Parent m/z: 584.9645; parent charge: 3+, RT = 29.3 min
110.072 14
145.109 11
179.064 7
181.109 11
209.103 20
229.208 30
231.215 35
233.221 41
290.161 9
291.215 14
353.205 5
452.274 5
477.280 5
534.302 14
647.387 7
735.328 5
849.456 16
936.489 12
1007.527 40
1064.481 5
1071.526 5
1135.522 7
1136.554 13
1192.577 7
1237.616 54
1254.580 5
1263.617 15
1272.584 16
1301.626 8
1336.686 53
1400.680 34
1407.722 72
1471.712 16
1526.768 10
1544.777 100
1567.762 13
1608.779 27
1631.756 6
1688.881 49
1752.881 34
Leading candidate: [iTRAQ4plex]-HAVTEASPM[Oxidation]LGGEK[iTRAQ4plex] with a sodium ion in place of a proton (+21.982 Da) (unlocalised)
Confidence in the match: possible
Neutral mass: 1751.872 Da
Identified fragments:
110.072 14 immonium H
145.109 11 intact tag
179.064 7 unknown
181.109 11 unknown
209.103 20 unknown
229.208 30 unknown
231.215 35 unknown
233.221 41 unknown
290.161 9 unknown
291.215 14 y1+
353.205 5 b2+
452.274 5 b3+
477.280 5 y3+
534.302 14 y4+
647.387 7 y5+
735.328 5 unknown
849.456 16 unknown
936.489 12 unknown
1007.527 40 unknown
1064.481 5 unknown
1071.526 5 unknown
1135.522 7 unknown
1136.554 13 unknown
1192.577 7 unknown
1237.616 54 y11-CH4SO+
1254.580 5 unknown
1263.617 15 unknown
1272.584 16 unknown
1301.626 8 y11+
1336.686 53 y12-CH4SO+
1400.680 34 y12+
1407.722 72 y13-CH4SO+
1471.712 16 y13+
1526.768 10 unknown
1544.777 100 unknown
1567.762 13 unknown
1608.779 27 unknown
1631.756 6 unknown
1688.881 49 unknown
1752.881 34 precursor+

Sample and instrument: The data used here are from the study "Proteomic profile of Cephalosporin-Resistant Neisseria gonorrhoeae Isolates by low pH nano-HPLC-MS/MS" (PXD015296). Sampled organism(s): Neisseria gonorrhoeae. The sample: material: cells; medium: GC agar; time: 20 h growth; extract: whole-cell lysate, tryptic peptides; itraq channels: reference strain ATCC 49226 (114) and three cephalosporin-resistant clinical isolates (115, 116, 117). The protease here was trypsin. Instrument of acquisition: Q Exactive.